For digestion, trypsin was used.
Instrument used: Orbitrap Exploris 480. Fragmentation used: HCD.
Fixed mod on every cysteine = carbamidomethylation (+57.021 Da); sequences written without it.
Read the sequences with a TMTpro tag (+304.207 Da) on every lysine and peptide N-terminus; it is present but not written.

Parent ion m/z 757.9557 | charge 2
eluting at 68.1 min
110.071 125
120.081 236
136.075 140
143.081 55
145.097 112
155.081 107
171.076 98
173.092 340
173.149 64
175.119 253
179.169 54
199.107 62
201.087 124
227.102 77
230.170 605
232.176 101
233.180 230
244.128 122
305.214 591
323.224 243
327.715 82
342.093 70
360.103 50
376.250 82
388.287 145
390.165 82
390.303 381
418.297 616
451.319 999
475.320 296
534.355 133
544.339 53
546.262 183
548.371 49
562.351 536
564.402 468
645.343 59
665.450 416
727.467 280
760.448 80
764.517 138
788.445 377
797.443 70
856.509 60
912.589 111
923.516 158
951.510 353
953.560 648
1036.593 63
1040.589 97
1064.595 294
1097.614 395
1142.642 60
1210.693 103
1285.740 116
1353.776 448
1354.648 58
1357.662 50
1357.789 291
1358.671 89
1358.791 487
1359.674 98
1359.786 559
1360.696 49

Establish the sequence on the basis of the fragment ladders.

A precursor at m/z 757.9557 with charge 2+ means a neutral mass of 1513.897 Da.

Reading the y ions from the C-terminus, with water plus a proton (19.018) as the start:
y1 451.319: +432.301 = K(+304.21)
y2 564.402: +113.083 = L/I
y3 727.467: +163.065 = Y
y4 856.509: +129.042 = E
y5 953.560: +97.051 = P
y6 1040.589: +87.029 = S
y7 1097.614: +57.025 = G
Gap between the last y ion and the whole peptide (MH+): 417.29 = L/I with the terminal +304.21

Reading from the N-terminal end, the b series starts at a proton (1.007):
b1 418.297: +417.290 = L/I with the terminal +304.21
b2 475.320: +57.023 = G
b3 562.351: +87.031 = S
b5 788.445: +226.094 = maybe E + P; order not shown
b6 951.510: +163.065 = Y
b7 1064.595: +113.085 = L/I
How far from the last b ion to MH+ minus water? 432.30 = K(+304.21)

Calculated mass 1513.900 Da; matched peptide IGSPEYIK. The ladders do not distinguish L from I.

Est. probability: 99%
What each peak is:
ion	m/z
Y immonium	136.075
int(PE-CO)	199.107
int(PE)	227.102
tag ion	305.214
int(PEY)	390.165
a1	390.303
b1	418.297
y1	451.319
b2	475.320
a3	534.355
b3-H2O	544.339
b3	562.351
y2	564.402
y3	727.467
a5	760.448
b5	788.445
y4	856.509
a6	923.516
b6	951.510
y5	953.560
a7	1036.593
y6	1040.589
b7	1064.595
y7	1097.614